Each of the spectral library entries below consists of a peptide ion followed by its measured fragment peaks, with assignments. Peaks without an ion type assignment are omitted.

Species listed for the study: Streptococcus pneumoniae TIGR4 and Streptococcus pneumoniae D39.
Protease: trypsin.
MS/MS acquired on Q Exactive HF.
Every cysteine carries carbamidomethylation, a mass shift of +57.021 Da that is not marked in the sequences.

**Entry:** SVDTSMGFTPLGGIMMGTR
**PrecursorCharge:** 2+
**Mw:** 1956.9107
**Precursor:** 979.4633
|Mass|height|Annotation|
|---:|---:|---:|
|159.113|150|a2|
|175.117|84|y1|
|187.108|107|b2|
|217.080|113|DT internal|
|464.226|90|y4|
|472.197|83|b5-H2O|
|595.270|107|y5|
|822.382|220|y8|
|1032.533|1000|y10|
|1133.574|392|y11|
|1337.654|497|y13|
|1468.697|172|y14|
Conf.: 0.99

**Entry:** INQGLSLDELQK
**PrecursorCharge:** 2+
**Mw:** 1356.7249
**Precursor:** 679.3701
|Mass|height|Annotation|
|---:|---:|---:|
|101.071|623|imm. Q|
|129.103|283|y1-H2O|
|147.114|389|y1|
|186.089|265|QG internal|
|211.107|353|b2-NH3|
|228.135|580|b2|
|243.108|532|NQ internal|
|257.162|307|y2-H2O|
|258.147|582|y2-NH3|
|275.171|406|y2|
|358.164|287|LDE internal|
|388.255|667|y3|
|396.187|351|b4-NH3|
|464.256|282|y8-H2O 2+|
|499.279|225|y4-H2O|
|517.302|552|y4|
|632.323|593|y5|
|745.418|465|y6|
|832.451|1000|y7|
|945.508|371|y8|
|1002.543|814|y9|
|1113.589|267|y10-NH3|
Conf.: 0.99

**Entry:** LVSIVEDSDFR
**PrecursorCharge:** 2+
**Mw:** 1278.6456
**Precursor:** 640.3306
|Mass|height|Annotation|
|---:|---:|---:|
|173.127|286|SI-CO internal|
|175.119|115|y1|
|185.165|1000|a2|
|201.124|192|SI internal|
|213.159|413|b2|
|229.120|55|VE internal|
|282.180|330|b3-H2O|
|395.267|46|b4-H2O|
|524.248|226|y4|
|768.318|281|y6|
|867.380|412|y7|
|980.479|98|y8|
|1067.491|338|y9|
Conf.: 0.99

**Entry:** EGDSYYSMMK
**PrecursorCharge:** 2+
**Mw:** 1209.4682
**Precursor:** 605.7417
|Mass|height|Annotation|
|---:|---:|---:|
|88.040|206|imm. D|
|102.055|186|a1|
|104.053|164|imm. M|
|129.102|361|y1-H2O|
|130.086|256|y1-NH3|
|136.076|1000|imm. Y|
|147.113|533|y1|
|169.061|329|b2-H2O|
|203.066|120|DS internal|
|219.079|212|SM internal|
|278.154|561|y2|
|284.086|274|b3-H2O|
|371.120|338|b4-H2O|
|409.196|267|y3|
|496.232|595|y4|
|659.286|589|y5|
Conf.: 0.99